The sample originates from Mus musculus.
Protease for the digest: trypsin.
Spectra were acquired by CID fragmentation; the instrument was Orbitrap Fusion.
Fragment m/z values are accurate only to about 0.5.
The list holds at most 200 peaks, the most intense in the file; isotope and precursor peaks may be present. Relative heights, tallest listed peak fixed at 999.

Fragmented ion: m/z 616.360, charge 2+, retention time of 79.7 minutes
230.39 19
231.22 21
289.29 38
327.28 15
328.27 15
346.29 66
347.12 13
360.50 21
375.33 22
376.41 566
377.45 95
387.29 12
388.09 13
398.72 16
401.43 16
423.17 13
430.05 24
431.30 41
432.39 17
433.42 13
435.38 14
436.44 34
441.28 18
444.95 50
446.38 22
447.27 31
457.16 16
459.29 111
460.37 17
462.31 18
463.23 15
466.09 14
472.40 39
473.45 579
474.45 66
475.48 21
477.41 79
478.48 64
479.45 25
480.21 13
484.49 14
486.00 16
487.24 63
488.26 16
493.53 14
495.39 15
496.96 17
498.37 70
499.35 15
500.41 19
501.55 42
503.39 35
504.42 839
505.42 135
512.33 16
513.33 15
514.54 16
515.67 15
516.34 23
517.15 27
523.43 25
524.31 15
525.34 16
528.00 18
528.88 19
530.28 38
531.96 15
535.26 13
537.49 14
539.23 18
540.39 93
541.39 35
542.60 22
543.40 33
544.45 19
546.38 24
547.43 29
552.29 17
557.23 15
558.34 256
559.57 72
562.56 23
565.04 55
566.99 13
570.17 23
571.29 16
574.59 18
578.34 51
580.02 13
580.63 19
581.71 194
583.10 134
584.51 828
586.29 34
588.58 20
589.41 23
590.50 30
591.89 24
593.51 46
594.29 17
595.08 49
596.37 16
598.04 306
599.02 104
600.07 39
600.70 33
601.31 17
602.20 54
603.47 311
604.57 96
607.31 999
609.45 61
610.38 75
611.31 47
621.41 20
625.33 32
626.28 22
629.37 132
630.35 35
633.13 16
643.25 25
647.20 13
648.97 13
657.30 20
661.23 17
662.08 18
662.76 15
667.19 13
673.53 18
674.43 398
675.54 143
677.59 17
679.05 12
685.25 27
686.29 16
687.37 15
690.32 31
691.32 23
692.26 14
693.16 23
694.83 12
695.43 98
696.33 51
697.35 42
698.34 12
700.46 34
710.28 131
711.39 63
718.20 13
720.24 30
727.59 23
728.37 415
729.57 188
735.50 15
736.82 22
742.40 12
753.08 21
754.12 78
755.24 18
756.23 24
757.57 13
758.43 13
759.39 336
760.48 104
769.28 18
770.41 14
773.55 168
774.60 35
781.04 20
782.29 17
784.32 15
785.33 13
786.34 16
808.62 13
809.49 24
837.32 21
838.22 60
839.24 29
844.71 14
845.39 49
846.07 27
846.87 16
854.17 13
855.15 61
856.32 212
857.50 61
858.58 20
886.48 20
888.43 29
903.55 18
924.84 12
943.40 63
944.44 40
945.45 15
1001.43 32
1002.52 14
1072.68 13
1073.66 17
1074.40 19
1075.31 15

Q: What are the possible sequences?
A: TEDIVAVQK[TMT6plex]
Chance of being right: 99%

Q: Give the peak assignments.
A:
376.41: y1
504.42: y2
603.47: y3
674.43: y4
773.55: y5
231.22: b2
459.29: b4
558.34: b5
629.37: b6
728.37: b7
540.39: b5-H2O
607.31: p-H2O++
377.45: y1 13C
460.37: b4 13C
505.42: y2 13C
541.39: b5-H2O 13C
604.57: y3 13C
630.35: b6 13C
675.54: y4 13C
774.60: y5 13C

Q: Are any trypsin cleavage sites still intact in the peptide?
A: There are none.

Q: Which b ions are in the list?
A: b2, b4, b5, b6 and b7.

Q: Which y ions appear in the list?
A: y1, y2, y3, y4 and y5.